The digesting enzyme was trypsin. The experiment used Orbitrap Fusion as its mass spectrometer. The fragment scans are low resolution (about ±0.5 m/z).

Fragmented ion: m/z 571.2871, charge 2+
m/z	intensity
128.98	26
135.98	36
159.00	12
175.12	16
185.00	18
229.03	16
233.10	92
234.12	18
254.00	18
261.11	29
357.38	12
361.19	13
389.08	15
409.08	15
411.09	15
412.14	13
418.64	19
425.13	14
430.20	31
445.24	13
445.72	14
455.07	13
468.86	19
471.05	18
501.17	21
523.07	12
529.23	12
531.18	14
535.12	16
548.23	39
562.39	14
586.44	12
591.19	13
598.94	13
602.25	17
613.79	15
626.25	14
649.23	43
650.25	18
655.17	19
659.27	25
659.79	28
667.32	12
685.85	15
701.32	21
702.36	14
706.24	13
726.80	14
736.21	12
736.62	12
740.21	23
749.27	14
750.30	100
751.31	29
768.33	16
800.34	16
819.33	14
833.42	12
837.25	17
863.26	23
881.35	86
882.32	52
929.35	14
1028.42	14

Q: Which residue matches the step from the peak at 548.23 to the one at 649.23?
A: The match is threonine (T): gap 101.00, residue mass 101.05.

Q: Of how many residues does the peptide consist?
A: 10 amino acid residues.

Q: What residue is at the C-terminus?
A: It is arginine (R).

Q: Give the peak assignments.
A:
y1 +R: 175.12
y5: 548.23
y6 +T: 649.23
y7 +T: 750.30
y8 +M: 881.35
y9 +F: 1028.42
b2 +LF: 261.11
y5-17: 531.18
a2: 233.10
a6: 667.32
prec-18^2+: 562.39
y6 isotope: 650.25
y7 isotope: 751.31
y8 isotope: 882.32

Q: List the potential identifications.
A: LFMTTTNGTR
Chance of being right: 99%

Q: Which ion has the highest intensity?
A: m/z 750.30 is due to y7, that is, the last 7 residues (TTTNGTR), charge 1+.